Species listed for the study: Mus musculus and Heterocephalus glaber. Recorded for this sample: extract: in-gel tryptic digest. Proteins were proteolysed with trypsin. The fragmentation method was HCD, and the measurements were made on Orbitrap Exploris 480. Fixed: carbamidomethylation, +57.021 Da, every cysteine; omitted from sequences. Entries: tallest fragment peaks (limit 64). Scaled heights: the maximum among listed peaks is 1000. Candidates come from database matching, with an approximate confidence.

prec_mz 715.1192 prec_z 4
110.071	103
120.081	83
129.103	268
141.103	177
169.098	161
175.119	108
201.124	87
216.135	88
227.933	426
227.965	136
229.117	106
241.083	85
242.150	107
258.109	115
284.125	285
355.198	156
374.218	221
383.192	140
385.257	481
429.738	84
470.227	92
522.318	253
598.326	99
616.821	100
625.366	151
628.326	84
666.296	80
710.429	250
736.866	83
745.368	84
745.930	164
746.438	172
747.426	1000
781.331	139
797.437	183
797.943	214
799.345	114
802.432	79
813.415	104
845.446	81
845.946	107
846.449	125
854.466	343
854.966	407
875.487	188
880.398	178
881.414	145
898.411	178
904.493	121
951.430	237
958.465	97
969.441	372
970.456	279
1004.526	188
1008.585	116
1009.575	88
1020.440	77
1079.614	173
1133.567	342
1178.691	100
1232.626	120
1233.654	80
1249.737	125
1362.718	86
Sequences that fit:
1) PADVSKW(ox)TGPLSLQEVEEQPQHPLR, 70%
Assigned peaks: 175.119 y1, 385.257 y3, 522.318 y4, 747.426 y6, 374.218 y6^2, 875.487 y7, 1004.526 y8, 1133.567 y9, 1232.626 y10, 616.821 y10^2, 745.368 y12^2, 845.446 y14^2, 169.098 b2, 284.125 b3, 383.192 b4, 470.227 b5, 598.326 b6, 958.465 b9, 628.326 b12^2, 813.415 b15^2, 429.738 y7-NH3^2, 736.866 y12-NH3^2, 141.103 a2, 355.198 a4, 201.124 LS internal, 216.135 SK internal, 229.117 EV internal, 242.150 LQ internal, 258.109 QE internal, 110.071 imm H, 845.946 y14^2 iso1, 846.449 y14^2 iso2